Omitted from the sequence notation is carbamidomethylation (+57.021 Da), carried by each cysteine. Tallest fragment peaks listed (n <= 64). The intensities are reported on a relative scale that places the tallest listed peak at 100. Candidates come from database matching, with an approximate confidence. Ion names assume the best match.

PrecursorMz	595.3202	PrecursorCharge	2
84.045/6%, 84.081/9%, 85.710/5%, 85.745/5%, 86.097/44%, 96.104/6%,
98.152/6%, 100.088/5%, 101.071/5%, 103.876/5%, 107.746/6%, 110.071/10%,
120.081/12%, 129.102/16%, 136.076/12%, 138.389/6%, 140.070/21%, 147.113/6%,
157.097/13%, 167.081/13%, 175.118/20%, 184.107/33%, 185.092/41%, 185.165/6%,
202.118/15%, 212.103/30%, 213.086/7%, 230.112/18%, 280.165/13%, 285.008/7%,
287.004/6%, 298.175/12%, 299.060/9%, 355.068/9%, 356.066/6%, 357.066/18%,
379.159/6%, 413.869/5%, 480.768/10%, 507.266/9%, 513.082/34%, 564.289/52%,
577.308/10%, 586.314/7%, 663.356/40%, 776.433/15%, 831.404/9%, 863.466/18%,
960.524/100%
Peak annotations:
mz,ion
175.12,y1
507.27,y4
564.29,y5
663.36,y6
776.43,y7
863.47,y8
960.52,y9
480.77,y9++
230.11,b2
212.10,b2-H2O
213.09,b2-NH3
101.07,a1
202.12,a2
586.31,precursor-H2O++
129.10,internal-VG-CO
157.10,internal-VG
167.08,internal-PS-H2O
185.09,internal-PS
280.17,internal-PSL-H2O
298.18,internal-PSL
84.05,imm(Q-NH3)
86.10,imm(L/I)
120.08,imm(F)
Best hit: QTPSLVGFNAR (99%)
Modifications: none
Precursor mass error: +0.6 ppm
Intensity explained: 67%
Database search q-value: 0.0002
Protein: Uncharacterized protein (ASPBRDRAFT_671211, A0A1L9UPN0)
Location: 34-44
Precursor neutral mass: 1188.626 Da
Residues whose order the peaks leave open: Q1-T2, F8-A10

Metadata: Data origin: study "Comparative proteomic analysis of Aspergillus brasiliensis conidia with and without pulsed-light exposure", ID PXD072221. organism=Aspergillus brasiliensis CBS 101740. Experimental condition: strain: CBS 101740; material: conidia; treatment: untreated control; dose: 0 J/cm2. Protease for the digest: trypsin. The instrument was Q Exactive HF.